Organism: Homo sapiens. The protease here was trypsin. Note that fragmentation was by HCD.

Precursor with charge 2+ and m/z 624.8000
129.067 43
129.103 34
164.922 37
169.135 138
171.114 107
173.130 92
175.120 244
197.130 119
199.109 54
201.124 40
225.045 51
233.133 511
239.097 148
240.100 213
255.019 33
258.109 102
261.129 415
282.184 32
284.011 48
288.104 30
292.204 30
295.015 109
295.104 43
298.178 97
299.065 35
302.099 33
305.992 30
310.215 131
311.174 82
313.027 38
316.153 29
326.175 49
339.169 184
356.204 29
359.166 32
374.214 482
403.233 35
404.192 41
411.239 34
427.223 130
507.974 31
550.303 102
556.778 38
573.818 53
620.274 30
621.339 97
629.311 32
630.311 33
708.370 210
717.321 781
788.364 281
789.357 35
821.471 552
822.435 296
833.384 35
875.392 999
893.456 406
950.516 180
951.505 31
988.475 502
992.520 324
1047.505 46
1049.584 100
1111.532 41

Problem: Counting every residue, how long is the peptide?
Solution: 11 amino acid residues.

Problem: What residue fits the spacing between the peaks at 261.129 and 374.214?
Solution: Delta = 113.085; match: leucine or isoleucine (L/I) (residue mass 113.084).

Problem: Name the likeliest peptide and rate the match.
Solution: M[Oxidation]LLSAPSENDR, probability 0.90

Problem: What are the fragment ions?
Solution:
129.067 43 ?
129.103 34 ?
164.922 37 ?
169.135 138 ?
171.114 107 ?
173.130 92 int(LS-CO)
175.120 244 y1
197.130 119 b2-CH4SO
199.109 54 ?
201.124 40 int(LS)
225.045 51 ?
233.133 511 a2
239.097 148 ?
240.100 213 ?
255.019 33 ?
258.109 102 ?
261.129 415 b2
282.184 32 ?
284.011 48 ?
288.104 30 ?
292.204 30 ?
295.015 109 ?
295.104 43 ?
298.178 97 ?
299.065 35 ?
302.099 33 ?
305.992 30 ?
310.215 131 b3-CH4SO
311.174 82 ?
313.027 38 ?
316.153 29 ?
326.175 49 ?
339.169 184 ?
356.204 29 b3-H2O
359.166 32 y6^2+
374.214 482 b3
403.233 35 ?
404.192 41 y3
411.239 34 ?
427.223 130 ?
507.974 31 ?
550.303 102 ?
556.778 38 ?
573.818 53 ?
620.274 30 y5
621.339 97 ?
629.311 32 ?
630.311 33 ?
708.370 210 ?
717.321 781 y6
788.364 281 y7
789.357 35 ?
821.471 552 ?
822.435 296 ?
833.384 35 ?
875.392 999 y8
893.456 406 ?
950.516 180 ?
951.505 31 ?
988.475 502 y9
992.520 324 ?
1047.505 46 ?
1049.584 100 ?
1111.532 41 ?

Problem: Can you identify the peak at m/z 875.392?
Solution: m/z: 875.392 | Ion: y8 | Description: the last 8 residues (SAPSENDR), charge 1+

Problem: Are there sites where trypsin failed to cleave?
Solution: The peptide contains none.

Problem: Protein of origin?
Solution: Biorientation of chromosomes in cell division protein 1-like 1 (BOD1L1, Q8NFC6), residues 1241 to 1251.